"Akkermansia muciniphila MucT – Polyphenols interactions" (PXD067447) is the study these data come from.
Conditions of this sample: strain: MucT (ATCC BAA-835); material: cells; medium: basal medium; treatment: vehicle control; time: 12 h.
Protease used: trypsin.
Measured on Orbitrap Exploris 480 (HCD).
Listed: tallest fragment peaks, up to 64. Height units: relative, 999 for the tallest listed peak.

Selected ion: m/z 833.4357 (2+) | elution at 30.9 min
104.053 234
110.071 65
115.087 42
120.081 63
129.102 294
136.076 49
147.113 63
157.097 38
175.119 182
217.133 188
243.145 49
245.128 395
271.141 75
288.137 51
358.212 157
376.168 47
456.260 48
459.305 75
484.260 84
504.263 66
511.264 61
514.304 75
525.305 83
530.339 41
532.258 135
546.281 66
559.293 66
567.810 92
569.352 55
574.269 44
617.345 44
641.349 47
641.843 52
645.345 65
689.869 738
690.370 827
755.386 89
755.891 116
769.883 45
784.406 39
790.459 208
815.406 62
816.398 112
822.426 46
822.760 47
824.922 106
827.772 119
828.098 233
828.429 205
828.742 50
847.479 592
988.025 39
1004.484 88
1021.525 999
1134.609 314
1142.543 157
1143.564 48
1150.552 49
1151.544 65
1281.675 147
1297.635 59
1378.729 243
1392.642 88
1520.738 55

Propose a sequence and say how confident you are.
VGMPFIC[Propionamide]GPYAGKVR - very likely

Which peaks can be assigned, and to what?
immonium M at 104.053 | immonium F at 120.081 | a2 at 129.102 | immonium Y at 136.076 | b2 at 157.097 | y1 at 175.119 | internal PF-CO at 217.133 | internal PF at 245.128 | b3 at 288.137 | internal PFI at 358.212 | internal MPF at 376.168 | y4 at 459.305 | a5 at 504.263 | y9++ at 511.264 | y5 at 530.339 | b5 at 532.258 | y10-NH3++ at 559.293 | y10++ at 567.810 | a6 at 617.345 | y11++ at 641.349 | b6 at 645.345 | y12++ at 689.869 | y12++ isotope at 690.370 | y13++ at 755.386 | y13++ isotope at 755.891 | y7 at 790.459 | precursor-NH3++ at 824.922 | y8 at 847.479 | y9 at 1021.525 | y10 at 1134.609 | y11 at 1281.675 | y12 at 1378.729

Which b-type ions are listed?
b2, b3, b5 and b6.